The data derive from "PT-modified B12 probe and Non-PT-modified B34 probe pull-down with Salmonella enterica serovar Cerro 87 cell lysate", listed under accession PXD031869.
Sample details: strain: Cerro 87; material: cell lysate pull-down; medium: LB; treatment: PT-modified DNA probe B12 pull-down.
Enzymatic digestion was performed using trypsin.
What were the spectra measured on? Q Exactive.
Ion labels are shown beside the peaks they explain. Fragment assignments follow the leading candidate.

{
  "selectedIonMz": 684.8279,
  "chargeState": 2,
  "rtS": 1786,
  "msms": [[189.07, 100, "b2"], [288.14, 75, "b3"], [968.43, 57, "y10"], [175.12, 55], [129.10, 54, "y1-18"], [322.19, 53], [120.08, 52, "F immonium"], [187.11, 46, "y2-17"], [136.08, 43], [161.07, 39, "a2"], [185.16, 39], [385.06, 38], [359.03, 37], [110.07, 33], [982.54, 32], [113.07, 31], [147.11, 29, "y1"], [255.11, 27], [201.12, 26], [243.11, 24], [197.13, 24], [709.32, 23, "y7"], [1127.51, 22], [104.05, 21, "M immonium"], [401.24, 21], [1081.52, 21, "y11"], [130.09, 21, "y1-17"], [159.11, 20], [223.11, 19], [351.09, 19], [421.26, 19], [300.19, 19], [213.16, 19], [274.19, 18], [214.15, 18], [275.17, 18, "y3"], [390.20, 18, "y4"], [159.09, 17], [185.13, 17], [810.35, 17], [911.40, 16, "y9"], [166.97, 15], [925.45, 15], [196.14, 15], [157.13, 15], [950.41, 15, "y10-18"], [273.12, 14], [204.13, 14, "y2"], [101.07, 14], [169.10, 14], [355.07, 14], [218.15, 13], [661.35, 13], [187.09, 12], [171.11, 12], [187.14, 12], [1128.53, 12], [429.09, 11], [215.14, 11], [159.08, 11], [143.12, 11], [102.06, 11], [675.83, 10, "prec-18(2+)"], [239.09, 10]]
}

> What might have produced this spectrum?
GMVIGTTGFDDAGK 99%

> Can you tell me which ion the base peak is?
You are looking at b2 at m/z 189.07, which corresponds to the first 2 residues (GM), charge 1+.

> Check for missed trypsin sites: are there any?
Zero.